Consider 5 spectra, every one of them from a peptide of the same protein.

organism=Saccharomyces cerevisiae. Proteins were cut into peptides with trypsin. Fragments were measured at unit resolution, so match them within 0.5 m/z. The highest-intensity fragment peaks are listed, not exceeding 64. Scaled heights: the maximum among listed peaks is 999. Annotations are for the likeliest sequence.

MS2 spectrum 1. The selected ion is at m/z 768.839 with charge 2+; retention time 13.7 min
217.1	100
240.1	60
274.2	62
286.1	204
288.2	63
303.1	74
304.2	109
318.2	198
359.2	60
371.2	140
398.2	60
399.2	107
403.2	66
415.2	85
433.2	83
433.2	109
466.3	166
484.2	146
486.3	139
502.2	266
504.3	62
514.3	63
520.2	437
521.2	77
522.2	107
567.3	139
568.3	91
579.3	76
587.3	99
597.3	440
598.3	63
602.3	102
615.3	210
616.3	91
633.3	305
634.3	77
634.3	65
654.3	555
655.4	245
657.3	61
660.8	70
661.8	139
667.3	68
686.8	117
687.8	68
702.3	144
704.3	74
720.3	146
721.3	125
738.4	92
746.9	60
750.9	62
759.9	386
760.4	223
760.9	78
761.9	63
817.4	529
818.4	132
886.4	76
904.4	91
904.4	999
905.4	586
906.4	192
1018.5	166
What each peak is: y8 at 904.4, y8 isotope at 905.4, y6 at 654.3, y7 at 817.4, b5 at 520.2, p-H2O++ at 759.9, b6 at 633.3, b5-H2O at 502.2, y6 isotope at 655.4, b6-H2O at 615.3, b3 at 318.2, y4 at 466.3, b7 at 720.3, b7-H2O at 702.3, y5 at 567.3, y7 isotope at 818.4, b4 at 433.2, b2 at 217.1, b6-H2O isotope at 616.3, b4-H2O at 415.2, b5 isotope at 521.2, b6 isotope at 634.3, y8-H2O at 886.4, y12++ at 660.8
Likeliest peptide: SETDSISYSTDFGK
Estimated probability: 99%

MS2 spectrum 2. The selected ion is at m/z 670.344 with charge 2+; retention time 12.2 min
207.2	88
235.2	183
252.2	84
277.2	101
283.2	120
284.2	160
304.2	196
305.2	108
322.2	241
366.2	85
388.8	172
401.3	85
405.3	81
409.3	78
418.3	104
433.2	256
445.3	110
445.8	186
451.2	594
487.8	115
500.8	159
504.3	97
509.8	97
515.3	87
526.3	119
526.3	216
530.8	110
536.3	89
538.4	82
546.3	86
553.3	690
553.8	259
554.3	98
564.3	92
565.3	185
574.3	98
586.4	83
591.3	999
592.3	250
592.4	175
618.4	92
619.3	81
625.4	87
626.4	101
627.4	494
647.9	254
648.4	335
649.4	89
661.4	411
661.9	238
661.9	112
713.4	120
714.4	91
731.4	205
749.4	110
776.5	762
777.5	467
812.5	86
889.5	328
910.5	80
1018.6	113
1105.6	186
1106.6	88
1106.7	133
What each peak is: y5 at 591.3, y6 at 776.5, y9++ at 553.3, b4 at 451.2, y6 isotope at 777.5, p-H2O++ at 661.4, y7 at 889.5, b4-H2O at 433.2, y5 isotope at 592.3, b3 at 322.2, b6-H2O at 731.4, y2 or b3-H2O at 304.2, y9 at 1105.6, b2 at 235.2, y6++ at 388.8, y8 or b9-H2O at 1018.6, y7++ at 445.3, b6 at 749.4, y4 at 504.3, y8++ or b9-H2O++ at 509.8, b5 at 564.3, a5 at 536.3, a2 at 207.2, y9 isotope at 1106.6, b5-H2O at 546.3
Likeliest peptide: SFSEIK(+57.02)SSLER
Estimated probability: 90%

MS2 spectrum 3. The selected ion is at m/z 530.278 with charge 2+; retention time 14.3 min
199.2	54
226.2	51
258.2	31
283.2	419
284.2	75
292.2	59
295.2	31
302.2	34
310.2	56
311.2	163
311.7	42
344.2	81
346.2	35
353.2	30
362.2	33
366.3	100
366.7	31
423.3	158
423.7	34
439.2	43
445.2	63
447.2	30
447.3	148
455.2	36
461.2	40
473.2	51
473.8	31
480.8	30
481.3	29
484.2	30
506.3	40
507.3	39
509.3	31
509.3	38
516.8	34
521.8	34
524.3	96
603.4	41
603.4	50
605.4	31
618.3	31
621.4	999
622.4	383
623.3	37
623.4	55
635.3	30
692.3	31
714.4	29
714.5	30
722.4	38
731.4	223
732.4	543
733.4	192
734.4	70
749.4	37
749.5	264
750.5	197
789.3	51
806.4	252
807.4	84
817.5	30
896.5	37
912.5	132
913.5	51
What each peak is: y5 at 621.4, y6-NH3 at 732.4, a2 at 283.2, y5 isotope at 622.4, y6 at 749.5, y6-H2O at 731.4, y6-NH3 isotope at 733.4, b2 at 311.2, y3 at 423.3, y7 at 912.5, y6-H2O++ at 366.3, y4 at 524.3, b7 at 913.5, y5-H2O at 603.4, b3 at 439.2, y4-H2O at 506.3, b7-NH3 at 896.5
Likeliest peptide: FYQPTYLK
Estimated probability: 95%
Alternatives: FYQPTLYK (5%)

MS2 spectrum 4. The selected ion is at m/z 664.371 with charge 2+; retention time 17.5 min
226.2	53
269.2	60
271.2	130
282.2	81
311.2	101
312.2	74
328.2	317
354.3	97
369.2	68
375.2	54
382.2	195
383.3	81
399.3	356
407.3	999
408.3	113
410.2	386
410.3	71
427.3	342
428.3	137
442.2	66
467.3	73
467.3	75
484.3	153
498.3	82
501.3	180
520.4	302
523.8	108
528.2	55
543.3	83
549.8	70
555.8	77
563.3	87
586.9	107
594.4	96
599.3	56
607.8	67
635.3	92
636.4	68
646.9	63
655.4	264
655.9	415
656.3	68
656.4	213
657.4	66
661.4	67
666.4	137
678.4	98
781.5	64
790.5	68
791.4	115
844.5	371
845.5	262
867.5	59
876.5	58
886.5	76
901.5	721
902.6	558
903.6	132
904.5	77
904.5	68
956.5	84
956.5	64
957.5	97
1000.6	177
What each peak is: y3 at 407.3, y8 at 901.5, b5-NH3 at 410.2, y7 at 844.5, a5 at 399.3, b5 at 427.3, b4 at 328.2, y4 at 520.4, p-H2O++ at 655.4, y9 or b11-H2O at 1000.6, b6 at 484.3, b5 isotope at 428.3, b9-NH3 at 791.4, y3 isotope at 408.3, b4-NH3 at 311.2, b8-NH3 at 678.4, b7-H2O at 563.3, b6-NH3 at 467.3, b9-H2O at 790.5
Likeliest peptide: GVGNVGPNLLPYK
Estimated probability: 99%

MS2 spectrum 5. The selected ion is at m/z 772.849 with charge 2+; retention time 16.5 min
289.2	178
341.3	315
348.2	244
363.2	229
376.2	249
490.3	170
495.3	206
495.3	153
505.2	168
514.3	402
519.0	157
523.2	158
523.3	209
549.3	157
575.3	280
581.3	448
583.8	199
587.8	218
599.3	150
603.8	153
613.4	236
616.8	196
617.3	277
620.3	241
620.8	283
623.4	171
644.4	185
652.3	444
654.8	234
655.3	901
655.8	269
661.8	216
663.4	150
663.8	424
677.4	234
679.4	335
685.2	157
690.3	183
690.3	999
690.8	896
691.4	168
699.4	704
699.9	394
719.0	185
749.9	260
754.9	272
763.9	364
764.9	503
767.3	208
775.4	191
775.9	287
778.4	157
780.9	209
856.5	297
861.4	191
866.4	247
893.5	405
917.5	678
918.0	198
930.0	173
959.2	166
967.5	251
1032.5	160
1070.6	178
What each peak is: b12++ or y12-H2O++ at 690.3, y12++ at 699.4, b5 at 652.3, y8 at 893.5, p-H2O++ at 763.9, y6 at 679.4, b7 at 866.4, y3-H2O at 348.2, b4 at 523.3, b6 at 767.3, a4 at 495.3, b4-H2O at 505.2, y7 at 778.4
Likeliest peptide: FPYDEDVGKQEAF
Estimated probability: 99%

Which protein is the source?
Vacuolar protein sorting/targeting protein VPS10 (PEP1, P32319).